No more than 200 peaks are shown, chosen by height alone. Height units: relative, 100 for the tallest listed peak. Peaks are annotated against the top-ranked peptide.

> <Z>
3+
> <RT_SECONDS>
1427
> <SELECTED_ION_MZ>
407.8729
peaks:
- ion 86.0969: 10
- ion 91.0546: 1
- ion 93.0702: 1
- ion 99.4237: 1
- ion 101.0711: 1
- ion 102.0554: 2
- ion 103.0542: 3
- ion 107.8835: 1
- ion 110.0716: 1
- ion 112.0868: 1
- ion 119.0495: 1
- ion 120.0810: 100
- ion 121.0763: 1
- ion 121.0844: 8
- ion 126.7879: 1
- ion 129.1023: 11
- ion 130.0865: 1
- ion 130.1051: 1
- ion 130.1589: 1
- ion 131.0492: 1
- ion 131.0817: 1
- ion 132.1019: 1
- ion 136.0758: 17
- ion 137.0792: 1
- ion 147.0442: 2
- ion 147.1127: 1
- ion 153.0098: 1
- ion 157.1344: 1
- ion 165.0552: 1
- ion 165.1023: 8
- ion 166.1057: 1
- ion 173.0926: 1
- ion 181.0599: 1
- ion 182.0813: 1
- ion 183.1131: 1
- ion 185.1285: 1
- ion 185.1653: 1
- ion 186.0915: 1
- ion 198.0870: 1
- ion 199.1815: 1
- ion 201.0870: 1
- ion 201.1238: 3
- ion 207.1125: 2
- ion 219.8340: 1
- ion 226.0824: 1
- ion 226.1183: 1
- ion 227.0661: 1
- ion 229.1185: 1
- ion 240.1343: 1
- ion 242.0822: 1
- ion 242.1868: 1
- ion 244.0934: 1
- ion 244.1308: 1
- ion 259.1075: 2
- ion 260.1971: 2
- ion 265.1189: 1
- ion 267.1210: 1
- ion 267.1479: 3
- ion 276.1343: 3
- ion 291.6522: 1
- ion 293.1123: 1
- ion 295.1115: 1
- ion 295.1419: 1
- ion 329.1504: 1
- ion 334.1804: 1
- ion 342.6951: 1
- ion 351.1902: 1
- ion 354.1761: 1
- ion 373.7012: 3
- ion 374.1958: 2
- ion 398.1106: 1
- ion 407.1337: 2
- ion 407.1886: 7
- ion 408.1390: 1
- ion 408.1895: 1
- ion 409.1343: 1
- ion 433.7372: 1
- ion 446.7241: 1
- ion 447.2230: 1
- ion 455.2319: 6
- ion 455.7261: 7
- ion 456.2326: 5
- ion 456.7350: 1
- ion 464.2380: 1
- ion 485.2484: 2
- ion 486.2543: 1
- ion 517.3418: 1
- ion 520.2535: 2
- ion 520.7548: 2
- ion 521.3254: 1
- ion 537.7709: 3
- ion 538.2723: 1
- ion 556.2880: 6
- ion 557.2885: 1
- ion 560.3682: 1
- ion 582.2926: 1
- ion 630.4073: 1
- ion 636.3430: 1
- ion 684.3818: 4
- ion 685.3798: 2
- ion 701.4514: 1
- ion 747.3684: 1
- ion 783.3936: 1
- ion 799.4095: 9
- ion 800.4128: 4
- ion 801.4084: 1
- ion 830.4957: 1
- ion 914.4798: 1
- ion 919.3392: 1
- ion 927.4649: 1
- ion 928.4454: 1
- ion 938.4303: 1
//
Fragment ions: 182.08 -> y1; 329.15 -> y2; 485.25 -> y3; 556.29 -> y4; 684.38 -> y5; 342.70 -> y5++; 799.41 -> y6; 927.46 -> y7; 464.24 -> y7++; 537.77 -> y8++; 295.14 -> b2; 334.18 -> y5-NH3++; 455.23 -> y7-H2O++; 455.73 -> y7-NH3++; 267.15 -> a2; 244.09 -> internal QD; 244.13 -> internal DK; 276.13 -> internal FQ; 101.07 -> imm(Q); 112.09 -> imm(R-NH3); 120.08 -> imm(F); 136.08 -> imm(Y); 121.08 -> imm(F) M+1; 137.08 -> imm(Y) M+1; 486.25 -> y3 M+1; 538.27 -> y8++ M+1; 557.29 -> y4 M+1; 685.38 -> y5 M+1; 800.41 -> y6 M+1
Call: FFQDKARFY, 99%
Modified residues: none; Monoisotopic mass: 1220.5978 Da; Bonds covered: 8 of 8; Protein match: Protein mono-ADP-ribosyltransferase PARP14 (PARP14, Q460N5); Organism: Homo sapiens; Measured neutral mass: 1220.597 Da; Stretches of unproven order: none

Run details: The sample under study is from Homo sapiens. Recorded for this sample: material: kidney tumour tissue; clinical group: renal cell carcinoma; extract: HLA class I immunopeptides (W6/32 immunoprecipitation); fraction: 3. The peptides were not produced by a protease digestion step. For these measurements the instrument was Q Exactive HF.